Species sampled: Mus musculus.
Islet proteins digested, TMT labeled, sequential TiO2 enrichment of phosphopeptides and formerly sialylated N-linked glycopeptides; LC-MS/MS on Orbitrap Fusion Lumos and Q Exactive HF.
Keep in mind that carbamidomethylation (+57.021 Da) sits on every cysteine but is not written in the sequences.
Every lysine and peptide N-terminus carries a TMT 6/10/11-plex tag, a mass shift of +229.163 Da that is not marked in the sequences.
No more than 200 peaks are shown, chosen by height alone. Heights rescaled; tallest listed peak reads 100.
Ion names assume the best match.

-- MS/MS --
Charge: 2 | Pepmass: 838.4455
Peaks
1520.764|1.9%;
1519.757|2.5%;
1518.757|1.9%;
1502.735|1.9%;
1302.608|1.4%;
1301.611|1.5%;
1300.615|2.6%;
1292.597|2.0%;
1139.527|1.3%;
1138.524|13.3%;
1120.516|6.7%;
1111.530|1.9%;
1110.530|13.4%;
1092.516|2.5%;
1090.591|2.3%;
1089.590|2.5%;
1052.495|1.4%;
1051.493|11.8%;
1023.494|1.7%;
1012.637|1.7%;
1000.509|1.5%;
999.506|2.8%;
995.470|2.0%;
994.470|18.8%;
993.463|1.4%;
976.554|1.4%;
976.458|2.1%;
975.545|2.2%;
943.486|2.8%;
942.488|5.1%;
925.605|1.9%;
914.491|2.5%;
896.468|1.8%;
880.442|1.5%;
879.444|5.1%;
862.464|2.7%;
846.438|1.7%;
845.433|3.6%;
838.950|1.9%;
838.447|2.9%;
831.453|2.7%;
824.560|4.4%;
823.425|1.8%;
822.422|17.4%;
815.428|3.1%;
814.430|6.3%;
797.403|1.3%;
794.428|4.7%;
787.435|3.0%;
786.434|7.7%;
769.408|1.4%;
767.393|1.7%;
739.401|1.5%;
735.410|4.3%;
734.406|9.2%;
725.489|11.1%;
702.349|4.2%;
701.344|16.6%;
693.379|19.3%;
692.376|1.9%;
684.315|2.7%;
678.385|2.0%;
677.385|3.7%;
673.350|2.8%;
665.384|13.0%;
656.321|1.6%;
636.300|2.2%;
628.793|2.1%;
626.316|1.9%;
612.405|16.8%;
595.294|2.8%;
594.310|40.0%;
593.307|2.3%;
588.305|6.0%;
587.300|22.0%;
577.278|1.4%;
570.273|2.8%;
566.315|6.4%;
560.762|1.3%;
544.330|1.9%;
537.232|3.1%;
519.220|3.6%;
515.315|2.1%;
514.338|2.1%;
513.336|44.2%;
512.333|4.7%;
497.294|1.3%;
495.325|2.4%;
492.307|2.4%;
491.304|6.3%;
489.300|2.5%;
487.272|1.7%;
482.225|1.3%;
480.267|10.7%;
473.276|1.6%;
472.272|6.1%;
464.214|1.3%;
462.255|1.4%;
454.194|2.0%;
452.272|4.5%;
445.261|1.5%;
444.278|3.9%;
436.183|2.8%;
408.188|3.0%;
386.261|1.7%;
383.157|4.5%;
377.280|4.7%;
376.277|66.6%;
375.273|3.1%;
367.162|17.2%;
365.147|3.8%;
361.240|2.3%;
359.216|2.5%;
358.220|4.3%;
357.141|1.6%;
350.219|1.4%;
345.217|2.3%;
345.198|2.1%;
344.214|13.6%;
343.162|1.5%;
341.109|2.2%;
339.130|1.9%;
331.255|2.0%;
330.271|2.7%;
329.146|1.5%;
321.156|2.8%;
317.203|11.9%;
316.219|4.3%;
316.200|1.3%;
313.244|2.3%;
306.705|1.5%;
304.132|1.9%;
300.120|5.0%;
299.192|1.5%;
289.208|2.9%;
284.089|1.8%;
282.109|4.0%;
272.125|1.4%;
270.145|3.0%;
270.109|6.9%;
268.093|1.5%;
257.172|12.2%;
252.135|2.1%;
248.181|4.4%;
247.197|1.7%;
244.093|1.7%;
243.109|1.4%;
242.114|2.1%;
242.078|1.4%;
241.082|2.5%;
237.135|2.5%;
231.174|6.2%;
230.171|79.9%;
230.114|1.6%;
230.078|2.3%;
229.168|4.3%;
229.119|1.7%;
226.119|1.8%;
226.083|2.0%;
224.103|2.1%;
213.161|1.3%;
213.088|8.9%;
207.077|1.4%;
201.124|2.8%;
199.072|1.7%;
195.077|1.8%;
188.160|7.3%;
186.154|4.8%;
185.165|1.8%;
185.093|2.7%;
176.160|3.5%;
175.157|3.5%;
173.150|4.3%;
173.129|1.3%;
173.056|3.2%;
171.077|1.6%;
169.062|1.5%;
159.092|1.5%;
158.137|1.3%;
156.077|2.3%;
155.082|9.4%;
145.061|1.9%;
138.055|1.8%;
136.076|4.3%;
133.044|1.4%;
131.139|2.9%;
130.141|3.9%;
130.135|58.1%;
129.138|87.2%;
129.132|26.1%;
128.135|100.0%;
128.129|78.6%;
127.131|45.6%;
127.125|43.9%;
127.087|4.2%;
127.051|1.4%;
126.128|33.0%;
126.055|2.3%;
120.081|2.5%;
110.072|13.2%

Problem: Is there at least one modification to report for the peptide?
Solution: Yes, the peptide bears deamidation on N9.

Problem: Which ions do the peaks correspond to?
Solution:
- reporter ion, 126.128
- reporter ion, 127.125
- reporter ion, 127.131
- reporter ion, 128.129
- reporter ion, 128.135
- reporter ion, 129.132
- reporter ion, 129.138
- reporter ion, 130.135
- reporter ion, 130.141
- reporter ion, 131.139
- W immonium, 159.092
- whole tag, 230.171
- whole tag isotope, 231.174
- a1, 316.219
- DNL internal, 343.162
- b1, 344.214
- b1 isotope, 345.217
- y1, 376.277
- y1 isotope, 377.280
- a2, 444.278
- b2, 472.272
- b2 isotope, 473.276
- y2, 491.304
- y2 isotope, 492.307
- b3-NH3, 570.273
- b3, 587.300
- b3 isotope, 588.305
- a4, 673.350
- y3, 677.385
- y3 isotope, 678.385
- b4-NH3, 684.315
- b4, 701.344
- b4 isotope, 702.349
- y4, 734.406
- y4 isotope, 735.410
- a5, 786.434
- a5 isotope, 787.435
- b5-NH3, 797.403
- b5, 814.430
- b5 isotope, 815.428
- precursor 2+, 838.447
- precursor 2+ isotope, 838.950
- y5-NH3, 845.433
- y5-NH3 isotope, 846.438
- y5, 862.464
- a6, 914.491
- b6, 942.488
- b6 isotope, 943.486
- y6, 975.545
- y6 isotope, 976.554
- b7, 999.506
- b7 isotope, 1000.509
- y7, 1089.590
- y7 isotope, 1090.591
- b9, 1300.615
- b9 isotope, 1301.611
- b9 2nd isotope, 1302.608

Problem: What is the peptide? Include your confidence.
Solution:
1) NQDNLQGWN(deam)K: 99%

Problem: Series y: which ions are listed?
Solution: y1, y2, y3, y4, y5, y6 and y7.

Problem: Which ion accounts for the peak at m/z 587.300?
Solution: The peak at m/z 587.300 comes from b3, that is, the first 3 residues (NQD), charge 1+.

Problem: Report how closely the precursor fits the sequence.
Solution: The m/z calculates to 838.4438, so the error is +2.0 ppm.

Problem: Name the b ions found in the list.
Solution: b1, b2, b3, b4, b5, b6, b7 and b9.